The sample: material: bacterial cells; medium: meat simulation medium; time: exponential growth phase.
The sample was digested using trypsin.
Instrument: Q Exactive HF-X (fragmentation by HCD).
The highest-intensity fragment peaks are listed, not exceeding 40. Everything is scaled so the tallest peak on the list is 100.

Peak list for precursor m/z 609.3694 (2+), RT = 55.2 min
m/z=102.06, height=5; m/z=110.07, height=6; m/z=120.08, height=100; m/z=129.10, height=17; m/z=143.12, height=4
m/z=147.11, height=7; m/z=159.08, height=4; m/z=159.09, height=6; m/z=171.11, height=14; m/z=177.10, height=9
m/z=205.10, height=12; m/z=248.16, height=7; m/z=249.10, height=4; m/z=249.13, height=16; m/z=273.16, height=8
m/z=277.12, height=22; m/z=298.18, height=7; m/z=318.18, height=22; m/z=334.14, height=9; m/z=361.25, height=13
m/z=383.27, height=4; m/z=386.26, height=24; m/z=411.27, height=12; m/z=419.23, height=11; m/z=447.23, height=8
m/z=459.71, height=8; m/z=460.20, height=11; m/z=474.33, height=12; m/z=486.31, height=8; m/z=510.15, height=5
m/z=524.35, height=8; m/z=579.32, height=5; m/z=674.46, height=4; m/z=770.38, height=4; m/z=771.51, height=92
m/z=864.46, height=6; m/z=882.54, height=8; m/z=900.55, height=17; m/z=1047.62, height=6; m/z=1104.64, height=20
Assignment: LGFEPTVILTK (confident, 99%)
Modifications: none | Theoretical neutral mass: 1216.7067 Da | Intensity explained: 86% | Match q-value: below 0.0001 | From protein: Beta-lactamase class C and other penicillin binding proteins (C122C_0960, A0A9Q3XUF8) | Location: 342-352 | Order not fixed by the main ion series: T6-V7
Interpreted peaks:
102.06 → immonium E
120.08 → immonium F
129.10 → y1-H2O
143.12 → a2
147.11 → y1
171.11 → b2
177.10 → internal GF-CO
205.10 → internal GF
248.16 → y2
249.13 → internal FE-CO
277.12 → internal FE
298.18 → internal PTV
318.18 → b3
334.14 → internal GFE
361.25 → y3
386.26 → y7++
411.27 → internal PTVI
419.23 → a4
447.23 → b4
474.33 → y4
524.35 → internal PTVIL
674.46 → y6
771.51 → y7
882.54 → y8-H2O
900.55 → y8
1047.62 → y9
1104.64 → y10